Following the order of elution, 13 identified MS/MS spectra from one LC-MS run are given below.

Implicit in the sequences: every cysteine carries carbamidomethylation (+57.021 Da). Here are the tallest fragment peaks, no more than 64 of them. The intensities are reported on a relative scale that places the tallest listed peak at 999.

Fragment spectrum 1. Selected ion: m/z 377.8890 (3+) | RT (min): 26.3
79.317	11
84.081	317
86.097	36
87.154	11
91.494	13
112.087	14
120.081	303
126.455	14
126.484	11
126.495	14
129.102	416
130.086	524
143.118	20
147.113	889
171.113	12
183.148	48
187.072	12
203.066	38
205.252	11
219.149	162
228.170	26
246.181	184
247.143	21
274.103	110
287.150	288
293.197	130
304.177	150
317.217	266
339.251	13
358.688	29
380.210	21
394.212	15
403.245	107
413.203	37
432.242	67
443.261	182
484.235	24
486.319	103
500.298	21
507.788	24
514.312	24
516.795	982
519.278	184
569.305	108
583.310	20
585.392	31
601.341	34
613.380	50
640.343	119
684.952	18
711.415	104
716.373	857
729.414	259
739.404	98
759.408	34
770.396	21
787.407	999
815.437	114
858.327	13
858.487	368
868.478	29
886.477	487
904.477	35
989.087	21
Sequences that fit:
1. VFRPLSDAVK [0.99]
Peak annotations:
147.113,y(1) +K
246.181,y(2) +V
317.217,y(3) +A
432.242,y(4) +D
519.278,y(5) +S
729.414,y(7) +PL
443.261,y(8)^2+ +R
516.795,y(9)^2+ +F
247.143,b(2) +VF
403.245,b(3) +R
500.298,b(4) +P
613.380,b(5) +L
815.437,b(7) +SD
886.477,b(8) +A
129.102,y(1)-H2O
130.086,y(1)-NH3
228.170,y(2)-H2O
507.788,y(9)-H2O^2+
219.149,a(2)
858.487,a(8)
143.118,int AV-CO
171.113,int AV
187.072,int DA
203.066,int SD
274.103,int SDA
304.177,int FR
413.203,int PLSD
514.312,int FRPL
583.310,int PLSDAV
84.081,Imm-K-NH3
86.097,Imm-L/I
112.087,Imm-R-NH3
120.081,Imm-F

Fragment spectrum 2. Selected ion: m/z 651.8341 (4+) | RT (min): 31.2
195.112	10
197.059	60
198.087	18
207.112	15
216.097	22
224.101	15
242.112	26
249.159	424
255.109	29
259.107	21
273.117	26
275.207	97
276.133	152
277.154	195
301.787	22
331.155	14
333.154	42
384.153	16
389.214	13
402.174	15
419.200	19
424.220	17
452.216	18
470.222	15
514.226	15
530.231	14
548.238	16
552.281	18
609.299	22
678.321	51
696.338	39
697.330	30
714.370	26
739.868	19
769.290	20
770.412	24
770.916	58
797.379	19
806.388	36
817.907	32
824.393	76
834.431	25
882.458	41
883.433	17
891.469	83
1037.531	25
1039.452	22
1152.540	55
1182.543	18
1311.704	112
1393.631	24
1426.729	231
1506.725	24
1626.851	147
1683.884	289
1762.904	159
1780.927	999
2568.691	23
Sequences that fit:
1. YIFQGSQPGSIDQERPQGNNIKK [0.99]
Peak annotations:
275.207,y(2) +KK
1311.704,y(11)
1426.729,y(12) +D
770.412,y(13)^2+ +I
1626.851,y(14) +S
1683.884,y(15) +G
1780.927,y(16) +P
277.154,b(2) +YI
424.220,b(3) +F
552.281,b(4) +Q
609.299,b(5) +G
696.338,b(6) +S
824.393,b(7) +Q
1762.904,y(16)-H2O
882.458,y(16)-NH3^2+
678.321,b(6)-H2O
806.388,b(7)-H2O
249.159,a(2)
198.087,int SQ-H2O
216.097,int SQ
224.101,int PGS-H2O
242.112,int PGS
255.109,int QGS-H2O
273.117,int QGS
276.133,int FQ
333.154,int FQG
470.222,int PGSID

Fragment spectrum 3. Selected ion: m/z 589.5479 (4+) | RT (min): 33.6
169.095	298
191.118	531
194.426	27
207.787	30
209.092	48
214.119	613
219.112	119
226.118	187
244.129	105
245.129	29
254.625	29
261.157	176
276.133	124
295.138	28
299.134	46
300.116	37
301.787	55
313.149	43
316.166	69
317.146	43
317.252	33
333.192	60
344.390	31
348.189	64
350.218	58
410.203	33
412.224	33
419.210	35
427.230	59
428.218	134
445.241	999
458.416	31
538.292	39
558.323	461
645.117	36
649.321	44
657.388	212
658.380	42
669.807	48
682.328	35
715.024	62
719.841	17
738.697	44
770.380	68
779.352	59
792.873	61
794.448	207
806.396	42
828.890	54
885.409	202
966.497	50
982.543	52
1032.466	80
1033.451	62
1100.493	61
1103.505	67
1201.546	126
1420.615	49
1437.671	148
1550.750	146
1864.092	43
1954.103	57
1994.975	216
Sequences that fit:
1. AAAFGIGRPSSDDQSTHVLPSNK [0.90]
Peak annotations:
261.157,y(2) +NK
348.189,y(3) +S
445.241,y(4) +P
558.323,y(5) +L
657.388,y(6) +V
794.448,y(7) +H
982.543,y(9) +ST
806.396,y(15)^2+
1994.975,y(19)
214.119,b(3) +AAA
244.129,y(2)-NH3
427.230,y(4)-H2O
428.218,y(4)-NH3
412.224,b(9)-H2O^2+
191.118,int AF-CO
219.112,int AF
276.133,int AFG
299.134,int PSN
317.146,int QST
350.218,int HVL

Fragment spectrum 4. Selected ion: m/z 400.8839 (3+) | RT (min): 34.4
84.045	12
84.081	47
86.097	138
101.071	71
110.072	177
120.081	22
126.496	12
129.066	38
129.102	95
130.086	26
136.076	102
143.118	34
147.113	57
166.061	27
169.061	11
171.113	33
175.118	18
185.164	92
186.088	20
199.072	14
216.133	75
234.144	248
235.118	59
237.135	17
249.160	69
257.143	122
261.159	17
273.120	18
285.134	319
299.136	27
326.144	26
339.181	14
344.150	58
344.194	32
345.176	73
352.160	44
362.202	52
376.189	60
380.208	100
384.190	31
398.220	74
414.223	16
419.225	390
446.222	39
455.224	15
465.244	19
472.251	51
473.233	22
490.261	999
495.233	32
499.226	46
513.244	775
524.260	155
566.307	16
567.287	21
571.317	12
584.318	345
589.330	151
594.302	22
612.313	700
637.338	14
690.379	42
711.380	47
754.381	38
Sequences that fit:
1. HFLDVVAGQSK [0.99]
Peak annotations:
147.113,y(1) +K
234.144,y(2) +S
362.202,y(3) +Q
419.225,y(4) +G
490.261,y(5) +A
589.330,y(6) +V
285.134,b(2) +HF
398.220,b(3) +L
513.244,b(4) +D
612.313,b(5) +V
711.380,b(6) +V
129.102,y(1)-H2O
130.086,y(1)-NH3
216.133,y(2)-H2O
344.194,y(3)-H2O
345.176,y(3)-NH3
472.251,y(5)-H2O
473.233,y(5)-NH3
571.317,y(6)-H2O
380.208,b(3)-H2O
495.233,b(4)-H2O
594.302,b(5)-H2O
584.318,a(5)
129.066,int AG
143.118,int VA-CO
171.113,int VA
186.088,int GQ
261.159,int FL
273.120,int GQS
376.189,int FLD
84.045,Imm-Q-NH3
84.081,Imm-K-NH3
86.097,Imm-L/I
101.071,Imm-Q
110.072,Imm-H
120.081,Imm-F

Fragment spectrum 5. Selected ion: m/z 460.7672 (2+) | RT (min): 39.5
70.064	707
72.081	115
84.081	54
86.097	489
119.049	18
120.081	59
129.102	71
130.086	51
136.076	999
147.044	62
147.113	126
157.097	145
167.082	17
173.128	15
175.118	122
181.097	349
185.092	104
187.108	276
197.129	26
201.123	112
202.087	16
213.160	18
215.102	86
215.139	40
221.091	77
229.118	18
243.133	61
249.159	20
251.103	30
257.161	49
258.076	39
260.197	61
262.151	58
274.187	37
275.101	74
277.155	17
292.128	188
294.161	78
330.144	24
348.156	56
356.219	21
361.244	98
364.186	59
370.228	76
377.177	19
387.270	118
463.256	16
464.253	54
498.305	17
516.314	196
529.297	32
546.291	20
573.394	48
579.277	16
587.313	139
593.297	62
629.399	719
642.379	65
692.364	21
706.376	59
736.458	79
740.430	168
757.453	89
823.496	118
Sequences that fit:
1. YQLEIVR [0.90]
Peak annotations:
175.118,y(1) +R
274.187,y(2) +V
387.270,y(3) +I
516.314,y(4) +E
629.399,y(5) +L
757.453,y(6) +Q
292.128,b(2) +YQ
257.161,y(2)-NH3
498.305,y(4)-H2O
740.430,y(6)-NH3
370.228,y(6)-H2O^2+
275.101,b(2)-NH3
213.160,int IV
215.139,int LE-CO
243.133,int LE
356.219,int LEI
72.081,Imm-V
86.097,Imm-L/I
136.076,Imm-Y
Likely interfering peptide: PSYIVTLK (2+), giving y(1) 147.113, b(2) 185.092, y(2) 260.197, b(3) 348.156, y(3) 361.244, y(5) 573.394, y(6) 736.458, y(7) 823.496

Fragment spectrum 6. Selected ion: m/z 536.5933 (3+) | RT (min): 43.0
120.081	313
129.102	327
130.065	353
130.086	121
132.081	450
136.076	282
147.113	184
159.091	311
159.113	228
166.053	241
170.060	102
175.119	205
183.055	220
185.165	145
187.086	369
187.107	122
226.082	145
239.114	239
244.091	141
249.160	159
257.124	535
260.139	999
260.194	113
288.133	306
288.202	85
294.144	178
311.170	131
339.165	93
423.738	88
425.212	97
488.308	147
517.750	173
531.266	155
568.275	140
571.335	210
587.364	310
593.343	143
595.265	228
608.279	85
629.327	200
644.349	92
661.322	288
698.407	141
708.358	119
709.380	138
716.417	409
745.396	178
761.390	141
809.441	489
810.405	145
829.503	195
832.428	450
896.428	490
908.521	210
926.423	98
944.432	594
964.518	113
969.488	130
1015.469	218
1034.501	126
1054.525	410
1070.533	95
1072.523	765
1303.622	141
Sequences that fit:
1. TWSVTHSTLSM[Oxidation]WR [0.90]
Peak annotations:
175.119,y(1) +R
595.265,y(4) +SM[Oxidation]W
896.428,y(7) +STL
288.133,b(2) +TW
531.266,y(4)-CH4SO
644.349,y(5)-CH4SO
745.396,y(6)-CH4SO
832.428,y(7)-CH4SO
969.488,y(8)-CH4SO
1015.469,y(8)-H2O
1070.533,y(9)-CH4SO
1303.622,y(11)-NH3
260.139,a(2)
159.091,Imm-W

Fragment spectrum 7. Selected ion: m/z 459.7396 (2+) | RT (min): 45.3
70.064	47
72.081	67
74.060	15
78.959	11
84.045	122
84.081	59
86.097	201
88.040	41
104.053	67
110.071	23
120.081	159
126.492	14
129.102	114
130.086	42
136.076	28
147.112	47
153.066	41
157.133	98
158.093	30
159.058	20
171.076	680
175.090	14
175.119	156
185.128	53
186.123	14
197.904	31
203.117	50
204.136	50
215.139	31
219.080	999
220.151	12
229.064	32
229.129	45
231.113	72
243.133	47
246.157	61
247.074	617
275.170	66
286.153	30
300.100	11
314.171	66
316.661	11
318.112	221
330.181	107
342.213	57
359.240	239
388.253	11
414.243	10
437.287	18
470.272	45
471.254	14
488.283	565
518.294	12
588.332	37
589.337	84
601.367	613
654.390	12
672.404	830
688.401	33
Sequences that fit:
1. DMALELAR [0.99]
Peak annotations:
175.119,y(1) +R
246.157,y(2) +A
359.240,y(3) +L
488.283,y(4) +E
601.367,y(5) +L
672.404,y(6) +A
247.074,b(2) +DM
318.112,b(3) +A
158.093,y(1)-NH3
229.129,y(2)-NH3
342.213,y(3)-NH3
470.272,y(4)-H2O
471.254,y(4)-NH3
654.390,y(6)-H2O
229.064,b(2)-H2O
300.100,b(3)-H2O
88.040,a(1)
219.080,a(2)
157.133,int AL-CO
185.128,int AL
215.139,int LE-CO
243.133,int LE
314.171,int ALE
84.045,Imm-E-H2O
86.097,Imm-L/I
104.053,Imm-M

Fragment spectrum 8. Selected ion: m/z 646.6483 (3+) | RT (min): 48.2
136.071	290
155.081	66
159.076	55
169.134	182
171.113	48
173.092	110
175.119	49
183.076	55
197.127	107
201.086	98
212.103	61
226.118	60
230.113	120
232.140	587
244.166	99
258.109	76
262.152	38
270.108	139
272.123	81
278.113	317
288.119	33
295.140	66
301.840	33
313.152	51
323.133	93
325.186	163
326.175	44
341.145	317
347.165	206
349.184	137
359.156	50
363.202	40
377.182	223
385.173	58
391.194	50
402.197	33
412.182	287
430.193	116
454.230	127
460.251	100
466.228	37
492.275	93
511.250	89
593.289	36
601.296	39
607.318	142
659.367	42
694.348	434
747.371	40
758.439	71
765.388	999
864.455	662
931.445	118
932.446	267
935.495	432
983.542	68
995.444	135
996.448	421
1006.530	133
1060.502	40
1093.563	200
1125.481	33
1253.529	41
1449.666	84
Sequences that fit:
1. GGYVIPVQEPGM[Oxidation]TTTESR [0.90]
Peak annotations:
175.119,y(1) +R
262.152,y(2) +S
391.194,y(3) +E
593.289,y(5) +TT
694.348,y(6) +T
995.444,y(9) +PGM[Oxidation]
278.113,b(3) +GGY
377.182,b(4) +V
412.182,y(7)-H2O^2+
931.445,y(9)-CH4SO
932.446,y(17)-NH3^2+
349.184,a(4)

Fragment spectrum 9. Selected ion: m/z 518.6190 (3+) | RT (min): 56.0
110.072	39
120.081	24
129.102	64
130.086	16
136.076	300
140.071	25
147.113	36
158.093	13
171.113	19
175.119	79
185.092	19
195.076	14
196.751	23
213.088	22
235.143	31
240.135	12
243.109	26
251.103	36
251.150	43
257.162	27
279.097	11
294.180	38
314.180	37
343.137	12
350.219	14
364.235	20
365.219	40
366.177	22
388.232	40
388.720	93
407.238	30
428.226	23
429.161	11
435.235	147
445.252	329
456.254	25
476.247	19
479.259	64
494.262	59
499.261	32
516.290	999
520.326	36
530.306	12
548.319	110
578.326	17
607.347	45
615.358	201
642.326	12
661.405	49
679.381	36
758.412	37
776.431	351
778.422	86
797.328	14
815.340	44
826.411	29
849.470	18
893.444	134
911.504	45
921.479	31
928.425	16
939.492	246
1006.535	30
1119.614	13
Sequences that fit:
1. PTVHLLDYVAGNVR [0.99]
Peak annotations:
175.119,y(1) +R
388.232,y(3) +NV
445.252,y(4) +G
516.290,y(5) +A
615.358,y(6) +V
778.422,y(7) +Y
893.444,y(8) +D
1006.535,y(9) +L
1119.614,y(10) +L
435.235,b(4)
548.319,b(5) +L
661.405,b(6) +L
776.431,b(7) +D
388.720,b(7)^2+
939.492,b(8) +Y
158.093,y(1)-NH3
257.162,y(2)-NH3
428.226,y(4)-NH3
499.261,y(5)-NH3
530.306,b(5)-H2O
921.479,b(8)-H2O
171.113,a(2)
407.238,a(4)
520.326,a(5)
911.504,a(8)
243.109,int AGN
251.103,int DY-CO
251.150,int HL
279.097,int DY
350.219,int VHL
364.235,int HLL
479.259,int HLLD
110.072,Imm-H
136.076,Imm-Y

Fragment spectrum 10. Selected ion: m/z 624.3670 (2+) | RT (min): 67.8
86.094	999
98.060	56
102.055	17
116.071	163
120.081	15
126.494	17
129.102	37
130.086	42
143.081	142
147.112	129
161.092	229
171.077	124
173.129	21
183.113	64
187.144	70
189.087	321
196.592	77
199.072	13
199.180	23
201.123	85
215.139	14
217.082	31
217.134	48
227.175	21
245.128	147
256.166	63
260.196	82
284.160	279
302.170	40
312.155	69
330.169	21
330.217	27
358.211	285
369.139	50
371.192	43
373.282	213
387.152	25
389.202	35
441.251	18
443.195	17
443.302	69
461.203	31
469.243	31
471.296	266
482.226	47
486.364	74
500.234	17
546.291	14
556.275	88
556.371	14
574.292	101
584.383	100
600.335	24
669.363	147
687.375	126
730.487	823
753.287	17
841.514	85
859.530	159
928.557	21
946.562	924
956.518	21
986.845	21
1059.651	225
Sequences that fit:
1. STISEPFILIK [0.99]
Peak annotations:
147.112,y(1) +K
260.196,y(2) +I
373.282,y(3) +L
486.364,y(4) +I
730.487,y(6) +PF
859.530,y(7) +E
946.562,y(8) +S
1059.651,y(9) +I
189.087,b(2) +ST
302.170,b(3) +I
389.202,b(4) +S
129.102,y(1)-H2O
130.086,y(1)-NH3
841.514,y(7)-H2O
928.557,y(8)-H2O
171.077,b(2)-H2O
284.160,b(3)-H2O
371.192,b(4)-H2O
500.234,b(5)-H2O
161.092,a(2)
173.129,int IS-CO
183.113,int IS-H2O
187.144,int TI-CO
199.072,int SE-H2O
199.180,int IL-CO
201.123,int IS
215.139,int TI
217.082,int SE
217.134,int PF-CO
227.175,int IL
245.128,int PF
358.211,int PFI
461.203,int SEPF
471.296,int PFIL
584.383,int PFILI
102.055,Imm-E
120.081,Imm-F

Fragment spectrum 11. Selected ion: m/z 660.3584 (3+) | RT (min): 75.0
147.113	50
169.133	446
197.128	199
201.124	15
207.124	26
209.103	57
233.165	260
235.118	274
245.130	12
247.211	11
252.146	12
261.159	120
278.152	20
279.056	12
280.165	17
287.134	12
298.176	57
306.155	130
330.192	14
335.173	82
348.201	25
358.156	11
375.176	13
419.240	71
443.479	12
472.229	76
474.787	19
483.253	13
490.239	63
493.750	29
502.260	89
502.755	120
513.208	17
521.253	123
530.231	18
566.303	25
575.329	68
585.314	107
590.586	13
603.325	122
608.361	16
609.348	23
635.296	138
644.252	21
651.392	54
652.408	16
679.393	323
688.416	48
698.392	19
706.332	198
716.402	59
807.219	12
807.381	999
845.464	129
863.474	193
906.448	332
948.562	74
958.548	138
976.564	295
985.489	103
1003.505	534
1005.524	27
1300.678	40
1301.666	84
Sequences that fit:
1. FILPHAPSIPVTANWGMK [0.99]
Peak annotations:
147.113,y(1) +K
278.152,y(2) +M
335.173,y(3) +G
521.253,y(4) +W
635.296,y(5) +N
706.332,y(6) +A
807.381,y(7) +T
906.448,y(8) +V
1003.505,y(9) +P
502.260,y(9)^2+
1300.678,y(12) +PSI
261.159,b(2) +FI
608.361,b(5) +LPH
679.393,b(6) +A
863.474,b(8) +PS
976.564,b(9) +I
985.489,y(9)-H2O
493.750,y(9)-NH3^2+
845.464,b(8)-H2O
958.548,b(9)-H2O
233.165,a(2)
651.392,a(6)
948.562,a(9)
169.133,int PV-CO
197.128,int PV
201.124,int SI
207.124,int PH-CO
209.103,int HA
235.118,int PH
280.165,int PSI-H2O
287.134,int TAN
298.176,int PSI
306.155,int PHA
348.201,int LPH
419.240,int LPHA
483.253,int PVTAN
490.239,int PHAPS
603.325,int PHAPSI

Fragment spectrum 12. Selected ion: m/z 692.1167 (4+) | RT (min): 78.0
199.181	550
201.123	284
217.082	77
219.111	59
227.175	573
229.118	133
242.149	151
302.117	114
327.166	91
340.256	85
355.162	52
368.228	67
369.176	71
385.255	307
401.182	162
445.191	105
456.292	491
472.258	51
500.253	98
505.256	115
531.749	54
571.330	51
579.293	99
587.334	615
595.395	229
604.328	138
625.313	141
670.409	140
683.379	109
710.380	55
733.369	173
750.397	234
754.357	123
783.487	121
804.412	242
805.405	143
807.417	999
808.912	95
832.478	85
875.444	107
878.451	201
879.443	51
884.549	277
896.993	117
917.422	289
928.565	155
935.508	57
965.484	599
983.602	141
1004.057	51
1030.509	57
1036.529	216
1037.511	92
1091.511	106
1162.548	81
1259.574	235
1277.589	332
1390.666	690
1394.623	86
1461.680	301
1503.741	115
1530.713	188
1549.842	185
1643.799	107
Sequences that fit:
1. LILPGVGHFGHCLSQLASAGYMAPIR [0.90]
Peak annotations:
385.255,y(3) +PIR
456.292,y(4) +A
587.334,y(5) +M
750.397,y(6) +Y
807.417,y(7) +G
878.451,y(8) +A
965.484,y(9) +S
1036.529,y(10) +A
227.175,b(2) +LI
340.256,b(3) +L
808.912,b(15)^2+
368.228,y(3)-NH3
733.369,y(6)-NH3
199.181,a(2)
201.123,int LS
242.149,int QL
Likely interfering peptide: DLDTPAAEVADTAAEVADTAK (3+), giving b(2) 229.118, b(4) 445.191, y(6) 604.328, y(8) 804.412, y(9) 875.444, y(14) 1390.666

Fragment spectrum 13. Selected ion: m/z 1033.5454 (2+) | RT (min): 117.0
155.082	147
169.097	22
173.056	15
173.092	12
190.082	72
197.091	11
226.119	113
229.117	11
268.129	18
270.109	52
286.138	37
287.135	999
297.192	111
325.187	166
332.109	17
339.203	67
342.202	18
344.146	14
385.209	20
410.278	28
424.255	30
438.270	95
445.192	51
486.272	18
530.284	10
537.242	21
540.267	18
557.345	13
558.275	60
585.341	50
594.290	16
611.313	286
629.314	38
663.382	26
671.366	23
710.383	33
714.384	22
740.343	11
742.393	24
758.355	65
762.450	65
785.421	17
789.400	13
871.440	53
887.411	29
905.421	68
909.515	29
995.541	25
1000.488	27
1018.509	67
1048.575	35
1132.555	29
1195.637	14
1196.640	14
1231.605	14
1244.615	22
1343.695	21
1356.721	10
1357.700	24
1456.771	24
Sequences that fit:
1. ITDDLLAEFPQLVPAGVPGN [0.99]
Peak annotations:
190.082,y(2) +GN
287.135,y(3) +P
611.313,y(7)
710.383,y(8) +V
1048.575,y(11) +PQL
1195.637,y(12) +F
445.192,b(4)
558.275,b(5) +L
671.366,b(6) +L
742.393,b(7) +A
871.440,b(8) +E
1018.509,b(9) +F
173.056,y(2)-NH3
270.109,y(3)-NH3
594.290,y(7)-NH3
540.267,b(5)-H2O
1000.488,b(9)-H2O
530.284,a(5)
155.082,int PG
169.097,int PA
226.119,int PQ
229.117,int DL
325.187,int VPAG
332.109,int TDD
339.203,int PQL
342.202,int DLL
344.146,int DDL
438.270,int PQLV
486.272,int FPQL
1196.640,y(12) iso1

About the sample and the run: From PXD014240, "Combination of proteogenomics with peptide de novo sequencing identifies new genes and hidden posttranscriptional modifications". The sample analysed here came from Sordaria macrospora. Sample conditions: strain: R19027 (wild type); genotype: wild type; genome: PRJNA391581; material: mycelium; time: 7 days; medium: BMM liquid medium; method: trypsin digestion, pH 8. Proteins were cut into peptides with trypsin.